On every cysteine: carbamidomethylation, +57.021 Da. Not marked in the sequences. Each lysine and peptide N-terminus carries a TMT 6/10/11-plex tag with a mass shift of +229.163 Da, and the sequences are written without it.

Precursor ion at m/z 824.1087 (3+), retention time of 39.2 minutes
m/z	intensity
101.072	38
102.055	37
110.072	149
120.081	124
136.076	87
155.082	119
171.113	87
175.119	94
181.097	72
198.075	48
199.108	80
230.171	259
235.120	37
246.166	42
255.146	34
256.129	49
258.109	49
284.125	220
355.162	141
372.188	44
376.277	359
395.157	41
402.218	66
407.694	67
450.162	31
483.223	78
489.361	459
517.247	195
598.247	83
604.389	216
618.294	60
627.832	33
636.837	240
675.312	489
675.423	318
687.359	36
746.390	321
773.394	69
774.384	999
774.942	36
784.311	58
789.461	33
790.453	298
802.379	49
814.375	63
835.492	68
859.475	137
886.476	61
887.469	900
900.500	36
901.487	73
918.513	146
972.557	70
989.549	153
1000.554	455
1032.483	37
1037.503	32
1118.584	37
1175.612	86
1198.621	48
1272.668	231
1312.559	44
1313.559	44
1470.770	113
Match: GDDTGVLLPTPGEAQDADLK
Conf.: secure, 99%
Also possible: -
PTMs: only the fixed ones | Molecular formula: C101[13C]8H178N24[15N]2O38 | Theoretical neutral mass: 2469.3004 Da | Intensity explained: 84% | Source protein: IgG receptor FcRn large subunit p51 (FCGRT, P55899) | Protein's organism: Homo sapiens | Observed mass: 2469.304 Da | Residues the ladder does not order: G1-D2
Marked peaks:
| m/z | ion |
|---|---|
| 774.384 | b6+ |
| 887.469 | b7+ |
| 675.312 | b5+ |
| 489.361 | y2+ |
| 1000.554 | b8+ |
| 376.277 | y1+ |
| 746.390 | a6+ |
| 675.423 | y4+ |
| 790.453 | y5+ |
| 230.171 | whole tag |
| 636.837 | y10++ |
| 1272.668 | y10+ |
| 284.125 | internal-PGE |
| 604.389 | y3+ |
| 517.247 | b3+ |
| 989.549 | y7+ |
| 918.513 | y6+ |
| 355.162 | internal-PGEA |
| 859.475 | a7+ |
| 155.082 | internal-PG |
| 1470.770 | y12+ |
| 171.113 | internal-PT-CO |
| 1175.612 | y9+ |
| 598.247 | internal-PGEAQD |
| 199.108 | internal-PT |
| 483.223 | internal-PGEAQ |
| 901.487 | y6-NH3+ |
| 181.097 | internal-PT-H2O |
| 972.557 | a8+ |
| 402.218 | b2+ |
| 618.294 | b4+ |
| 258.109 | internal-GEA |
| 256.129 | internal-TPG |
| 101.072 | imm(Q) |
| 102.055 | imm(E) |
| 1118.584 | y8+ |
| 687.359 | y11++ |
| 900.500 | y6-H2O+ |
| 627.832 | y10-H2O++ |

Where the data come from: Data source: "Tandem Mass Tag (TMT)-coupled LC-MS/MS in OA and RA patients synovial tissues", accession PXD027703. Origin (species): Homo sapiens. Recorded for this sample: run type: fraction series; material: synovial tissue; mixed groups: rheumatoid arthritis pools and osteoarthritis pools; extract: high pH reversed-phase peptide fraction. Enzyme: trypsin. Fragment spectra were generated by HCD and measured on Q Exactive.